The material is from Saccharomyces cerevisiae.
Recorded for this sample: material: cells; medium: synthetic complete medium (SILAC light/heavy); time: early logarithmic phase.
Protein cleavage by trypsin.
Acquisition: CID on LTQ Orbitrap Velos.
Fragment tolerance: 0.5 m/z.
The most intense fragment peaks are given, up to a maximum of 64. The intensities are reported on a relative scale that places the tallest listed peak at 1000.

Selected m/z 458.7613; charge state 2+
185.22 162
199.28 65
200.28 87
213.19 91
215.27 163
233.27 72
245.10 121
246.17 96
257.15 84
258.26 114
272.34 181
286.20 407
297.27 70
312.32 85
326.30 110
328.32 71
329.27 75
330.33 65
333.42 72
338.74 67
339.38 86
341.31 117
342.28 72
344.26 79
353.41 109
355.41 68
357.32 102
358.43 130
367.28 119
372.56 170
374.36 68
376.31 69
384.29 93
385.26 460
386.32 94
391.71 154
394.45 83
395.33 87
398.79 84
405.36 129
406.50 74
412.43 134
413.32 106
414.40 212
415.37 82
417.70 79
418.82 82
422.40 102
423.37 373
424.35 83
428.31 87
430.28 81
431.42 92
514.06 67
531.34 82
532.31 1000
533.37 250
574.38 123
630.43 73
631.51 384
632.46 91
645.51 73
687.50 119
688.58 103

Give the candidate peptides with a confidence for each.
* GDIVFISR[+10.0083] (99%)

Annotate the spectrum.
y1	185.22
a3	258.26
y2	272.34
b3	286.20
b4-H2O or y3-H2O	367.28
y3 or b4	385.26
y7^2	430.28
y4	532.31
y4 M+1	533.37
y5	631.51
y5 M+1	632.46
b6	645.51